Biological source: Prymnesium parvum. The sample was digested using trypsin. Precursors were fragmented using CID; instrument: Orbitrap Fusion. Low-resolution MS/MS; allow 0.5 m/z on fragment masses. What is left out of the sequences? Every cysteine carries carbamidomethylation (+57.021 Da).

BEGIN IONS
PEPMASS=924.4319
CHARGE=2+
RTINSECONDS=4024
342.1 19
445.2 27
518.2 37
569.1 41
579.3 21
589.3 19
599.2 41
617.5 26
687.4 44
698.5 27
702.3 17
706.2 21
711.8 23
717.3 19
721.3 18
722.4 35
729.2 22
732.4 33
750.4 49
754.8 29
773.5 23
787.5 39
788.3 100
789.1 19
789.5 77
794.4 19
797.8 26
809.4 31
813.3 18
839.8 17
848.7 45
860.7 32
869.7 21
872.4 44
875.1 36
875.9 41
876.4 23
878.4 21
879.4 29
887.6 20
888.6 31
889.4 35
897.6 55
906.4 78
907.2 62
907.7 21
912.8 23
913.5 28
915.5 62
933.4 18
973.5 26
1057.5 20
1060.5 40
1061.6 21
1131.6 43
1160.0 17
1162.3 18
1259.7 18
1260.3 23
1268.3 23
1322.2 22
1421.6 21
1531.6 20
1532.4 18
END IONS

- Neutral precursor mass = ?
  By the relation M = (m/z − 1.00728) × 2, M is 1846.849 Da.

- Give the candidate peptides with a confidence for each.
  * [Gln->pyro-Glu]-QMFQAQASTGQNQQVAK, 99%

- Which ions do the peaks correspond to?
  b7+ 788.3, precursor-H2O++ 915.5, y8+ 872.4, y6+ 687.4, y11+ 1131.6, y10+ 1060.5, b4+ 518.2, y4+ 445.2, y9+ 973.5, y10+ isotope 1061.6, b14+ 1531.6, b5+ 589.3, b6+ 717.3, y12+ 1259.7

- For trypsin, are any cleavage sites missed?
  No, none.